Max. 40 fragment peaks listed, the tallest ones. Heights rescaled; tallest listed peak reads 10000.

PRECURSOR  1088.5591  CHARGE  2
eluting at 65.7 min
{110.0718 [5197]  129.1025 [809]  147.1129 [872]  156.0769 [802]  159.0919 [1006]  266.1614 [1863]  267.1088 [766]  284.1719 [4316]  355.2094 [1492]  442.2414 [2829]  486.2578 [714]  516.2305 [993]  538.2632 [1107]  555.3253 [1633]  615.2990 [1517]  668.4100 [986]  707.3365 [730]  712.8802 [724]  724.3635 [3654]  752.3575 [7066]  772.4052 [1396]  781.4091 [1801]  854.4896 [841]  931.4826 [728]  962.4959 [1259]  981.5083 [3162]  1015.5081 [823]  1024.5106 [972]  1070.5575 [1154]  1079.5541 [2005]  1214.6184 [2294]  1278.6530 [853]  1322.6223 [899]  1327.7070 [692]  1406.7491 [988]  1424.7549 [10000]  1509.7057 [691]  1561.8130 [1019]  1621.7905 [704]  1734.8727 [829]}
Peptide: VDTGLEHPIGSSEWLLSAHK 99%
Modified residues: none
Theoretical neutral mass: 2175.0960 Da
Mass error: +3.5 ppm
From protein: Serine/threonine-protein kinase SMG1 (SMG1, Q96Q15)
Stretches of unproven order: V1-D2, T3-L5, G10-S11, S12-E13
Fragment ions: 147.11: y1, 284.17: y2, 355.21: y3, 442.24: y4, 555.33: y5, 668.41: y6, 854.49: y7, 1070.56: y9, 1214.62: y11, 1327.71: y12, 1424.75: y13, 712.88: y13^2, 1561.81: y14, 781.41: y14^2, 981.51: y18^2, 486.26: b5, 615.30: b6, 752.36: b7, 962.50: b9, 1322.62: b13, 1621.79: b15, 1734.87: b16, 1015.51: b19^2, 129.10: y1-H2O, 266.16: y2-H2O, 1406.75: y13-H2O, 772.41: y14-H2O^2, 724.36: a7, 1079.55: parent-H2O^2, 267.11: internal EH, 110.07: imm H, 159.09: imm W

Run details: The sample originates from Homo sapiens. The sample: material: bladder tissue; method: LC-MS/MS, Q Exactive HF. The proteins had been digested by trypsin. Fragmentation method: HCD.